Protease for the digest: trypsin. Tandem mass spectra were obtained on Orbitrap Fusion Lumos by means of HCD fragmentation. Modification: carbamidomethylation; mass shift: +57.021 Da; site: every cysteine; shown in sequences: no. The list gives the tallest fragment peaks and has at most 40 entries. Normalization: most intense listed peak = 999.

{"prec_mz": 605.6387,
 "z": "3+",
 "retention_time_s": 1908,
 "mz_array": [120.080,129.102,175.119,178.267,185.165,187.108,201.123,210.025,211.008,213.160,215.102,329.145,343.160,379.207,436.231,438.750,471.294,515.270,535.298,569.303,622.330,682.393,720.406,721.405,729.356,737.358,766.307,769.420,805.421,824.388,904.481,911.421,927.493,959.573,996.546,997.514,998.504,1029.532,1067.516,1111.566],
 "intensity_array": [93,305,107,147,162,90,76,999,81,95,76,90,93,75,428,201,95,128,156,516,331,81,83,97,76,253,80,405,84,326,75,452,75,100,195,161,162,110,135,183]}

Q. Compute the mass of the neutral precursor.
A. 1813.894 Da = 3 × (m/z − 1.00728).

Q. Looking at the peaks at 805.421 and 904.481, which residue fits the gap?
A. The spacing comes out at 99.060. That corresponds to valine (V), residue mass 99.068.

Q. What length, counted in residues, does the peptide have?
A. Residue count: 17.

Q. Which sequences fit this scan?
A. NKDKYVGVSSDSVGGFR, 0.99

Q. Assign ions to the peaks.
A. 175.119 (y1); 379.207 (y3); 436.231 (y4); 535.298 (y5); 622.330 (y6); 737.358 (y7); 824.388 (y8); 911.421 (y9); 1067.516 (y11); 805.421 (b7); 904.481 (b8); 120.080 (imm. F)

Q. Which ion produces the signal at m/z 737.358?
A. Assignment for m/z 737.358: y7, i.e. the last 7 residues (DSVGGFR), charge 1+.

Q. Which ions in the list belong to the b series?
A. b7 and b8.

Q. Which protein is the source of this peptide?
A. Clathrin interactor 1 (Clint1, Q99KN9), residues 163 to 179.

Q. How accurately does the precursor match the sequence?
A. The deviation from the calculated m/z of 605.6392 is -0.9 ppm.